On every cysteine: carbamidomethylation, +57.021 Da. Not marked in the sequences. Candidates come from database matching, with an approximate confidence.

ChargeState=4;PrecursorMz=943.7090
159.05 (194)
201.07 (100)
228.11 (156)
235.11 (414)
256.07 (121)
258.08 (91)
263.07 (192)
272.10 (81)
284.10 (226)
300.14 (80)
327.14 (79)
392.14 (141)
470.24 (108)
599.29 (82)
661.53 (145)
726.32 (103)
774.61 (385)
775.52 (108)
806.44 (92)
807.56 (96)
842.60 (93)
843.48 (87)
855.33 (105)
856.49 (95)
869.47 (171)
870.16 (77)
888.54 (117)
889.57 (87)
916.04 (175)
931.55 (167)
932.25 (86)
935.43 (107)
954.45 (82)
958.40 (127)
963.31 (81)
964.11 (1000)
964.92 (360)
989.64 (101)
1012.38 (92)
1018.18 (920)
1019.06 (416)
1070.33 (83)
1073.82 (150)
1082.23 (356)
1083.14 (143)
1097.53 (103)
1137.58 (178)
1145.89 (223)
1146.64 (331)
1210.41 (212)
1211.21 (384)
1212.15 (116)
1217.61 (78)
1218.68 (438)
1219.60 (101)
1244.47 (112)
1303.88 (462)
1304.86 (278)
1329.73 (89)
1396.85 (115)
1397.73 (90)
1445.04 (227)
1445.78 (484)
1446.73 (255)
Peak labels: 935.43 -> y9+ | 661.53 -> y12++ +YGR(+10.01) | 774.61 -> y14++ +PE | 842.60 -> y15++ +K(+8.01) | 916.04 -> y16++ +F | 989.64 -> y17++ +F | 1018.18 -> y18++ +G | 1082.23 -> y19++ +Q | 1145.89 -> y20++ +Q | 1210.41 -> y21++ +E | 807.56 -> y21+++ | 1303.88 -> y22++ +W | 1396.85 -> y23++ +W | 931.55 -> y23+++ | 1445.04 -> y24++ +P | 964.11 -> y24+++ | 263.07 -> b2+ +YV | 392.14 -> b3+ +E | 235.11 -> a2+ | 869.47 -> y22+++ or b13++ | 159.05 -> immonium W
Shortlist:
* YVEAAWYPWWEQQGFFK(+8.01)PEYGR(+10.01)PNVSAANPR(+10.01), 0.99
Formula: C160[13C]18H239N35[15N]10O46
Calculated monoisotopic mass: 3770.8053 Da
Share of listed intensity explained: 47%
Protein: Valine--tRNA ligase (VARS1, P26640)
Organism: Homo sapiens
Measured neutral mass: 3770.807 Da
Residues the ladder does not order: Y1-V2, A4-Y7, P18-E19, Y20-R22, P23-R31

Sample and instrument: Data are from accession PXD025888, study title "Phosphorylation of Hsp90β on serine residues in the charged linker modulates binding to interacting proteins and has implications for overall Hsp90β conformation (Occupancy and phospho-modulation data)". The biological material was derived from Homo sapiens. Instrument: Orbitrap Fusion. Fragments were measured at unit resolution, so match them within 0.5 m/z.